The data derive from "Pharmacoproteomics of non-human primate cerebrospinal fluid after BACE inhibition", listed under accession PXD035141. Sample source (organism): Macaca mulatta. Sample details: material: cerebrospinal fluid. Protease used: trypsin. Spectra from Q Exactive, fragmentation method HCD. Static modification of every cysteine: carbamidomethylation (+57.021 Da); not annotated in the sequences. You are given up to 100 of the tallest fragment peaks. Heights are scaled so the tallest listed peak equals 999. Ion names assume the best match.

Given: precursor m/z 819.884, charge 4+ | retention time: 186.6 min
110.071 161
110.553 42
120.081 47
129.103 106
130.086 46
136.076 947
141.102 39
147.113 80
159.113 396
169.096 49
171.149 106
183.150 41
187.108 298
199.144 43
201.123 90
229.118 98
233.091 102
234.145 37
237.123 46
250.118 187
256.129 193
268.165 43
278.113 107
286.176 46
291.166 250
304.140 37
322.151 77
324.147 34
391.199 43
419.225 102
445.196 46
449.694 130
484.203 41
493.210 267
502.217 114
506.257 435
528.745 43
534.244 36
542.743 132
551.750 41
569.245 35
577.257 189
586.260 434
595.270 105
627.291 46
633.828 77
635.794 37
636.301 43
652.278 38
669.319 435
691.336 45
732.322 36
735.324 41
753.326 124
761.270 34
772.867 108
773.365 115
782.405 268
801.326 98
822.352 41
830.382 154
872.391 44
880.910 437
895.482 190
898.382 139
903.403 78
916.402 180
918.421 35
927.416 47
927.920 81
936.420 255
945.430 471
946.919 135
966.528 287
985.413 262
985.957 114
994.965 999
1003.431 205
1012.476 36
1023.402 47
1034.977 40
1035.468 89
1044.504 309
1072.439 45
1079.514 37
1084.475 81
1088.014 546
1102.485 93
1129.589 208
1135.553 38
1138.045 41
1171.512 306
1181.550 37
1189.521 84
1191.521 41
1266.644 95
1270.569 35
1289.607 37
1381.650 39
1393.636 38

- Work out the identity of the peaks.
  - 994.965: y17++
- 136.076: immonium Y
- 1088.014: y19++
- 945.430: y16++
- 880.910: y15++
- 506.257: y5
- 669.319: y6
- 586.260: b11-H2O++
- 159.113: int. SV-CO
- 1044.504: y18++
- 1171.512: b11-H2O
- 187.108: int. SV
- 966.528: y9
- 782.405: y7
- 493.210: b9-H2O++
- 985.413: b9-H2O
- 936.420: y16-H2O++
- 291.166: y3
- 1129.589: y10
- 1003.431: b9
- 895.482: y8
- 916.402: b8
- 110.071: immonium H
- 830.382: y14++
- 898.382: b8-H2O
- 542.743: b10-H2O++
- 449.694: b8-H2O++
- 753.326: b7
- 773.365: y13++ M+1
- 985.957: y17-H2O++
- 502.217: b9++
- 772.867: y13++
- 171.149: int. VV-CO
- 129.103: y1-H2O
- 595.270: b11++
- 419.225: y4
- 229.118: int. VE
- 1266.644: y11
- 1102.485: b10
- 201.123: int. VE-CO
- 1189.521: b11
- 1084.475: b10-H2O
- 147.113: y1
- 633.828: y11++
- 322.151: b3
- 169.096: int. SV-H2O
- 130.086: y1-NH3
- 286.176: int. VSV
- 691.336: y12++
- 872.391: y15-NH3++
- 268.165: int. VSV-H2O
- 636.301: b12-H2O++ M+1
- 199.144: int. VV
- 1191.521: b21++
- 735.324: b7-H2O
- 551.750: b10++
- 652.278: b6
- 234.145: y2
- 1079.514: y19-NH3++
- 304.140: b3-H2O
- 635.794: b12-H2O++
- 1270.569: b12-H2O
- 324.147: int. HW

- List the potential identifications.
  SPHWGSTYSVSVVETDYDHYALLYSQGSK 99%

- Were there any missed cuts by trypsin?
  Zero.